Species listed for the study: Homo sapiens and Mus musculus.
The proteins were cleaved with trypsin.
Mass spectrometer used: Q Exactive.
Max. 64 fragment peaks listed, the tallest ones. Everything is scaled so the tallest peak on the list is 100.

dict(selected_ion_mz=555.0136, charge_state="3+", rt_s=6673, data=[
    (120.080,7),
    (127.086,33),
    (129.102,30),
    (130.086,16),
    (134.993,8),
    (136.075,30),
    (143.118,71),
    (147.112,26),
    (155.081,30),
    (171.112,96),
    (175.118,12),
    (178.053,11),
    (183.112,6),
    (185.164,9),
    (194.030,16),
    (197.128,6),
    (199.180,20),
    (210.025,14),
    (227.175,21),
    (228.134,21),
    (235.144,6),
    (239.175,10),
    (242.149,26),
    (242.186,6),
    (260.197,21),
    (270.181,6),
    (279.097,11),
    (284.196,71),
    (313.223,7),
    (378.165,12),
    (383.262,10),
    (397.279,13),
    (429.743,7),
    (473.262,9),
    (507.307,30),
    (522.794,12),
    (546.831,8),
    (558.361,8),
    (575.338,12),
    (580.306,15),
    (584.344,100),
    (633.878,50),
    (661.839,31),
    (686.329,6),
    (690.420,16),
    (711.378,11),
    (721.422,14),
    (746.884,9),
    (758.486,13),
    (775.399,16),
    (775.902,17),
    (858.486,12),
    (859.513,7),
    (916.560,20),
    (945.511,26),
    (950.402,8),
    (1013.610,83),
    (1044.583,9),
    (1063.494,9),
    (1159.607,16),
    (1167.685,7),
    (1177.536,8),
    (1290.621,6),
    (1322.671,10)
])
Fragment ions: 175.118 [y1], 758.486 [y7], 916.560 [y9], 1013.610 [y10], 507.307 [y10^2], 1167.685 [y12], 584.344 [y12^2], 633.878 [y13^2], 690.420 [y14^2], 171.112 [b2], 284.196 [b3], 397.279 [b4], 546.831 [y11-H2O^2], 575.338 [y12-H2O^2], 143.118 [a2], 127.086 [int(GP-CO)], 155.081 [int(GP)], 199.180 [int(IL-CO)], 227.175 [int(IL)], 270.181 [int(LVG)], 383.262 [int(LLVG)]
Call: GILLVGPPGTGKTLLAR - confident, 99%
Formula: C76H135N21O20 | Mass error: -0.2 ppm | Bond coverage: 8 of 16 | Neutral mass: 1662.019 Da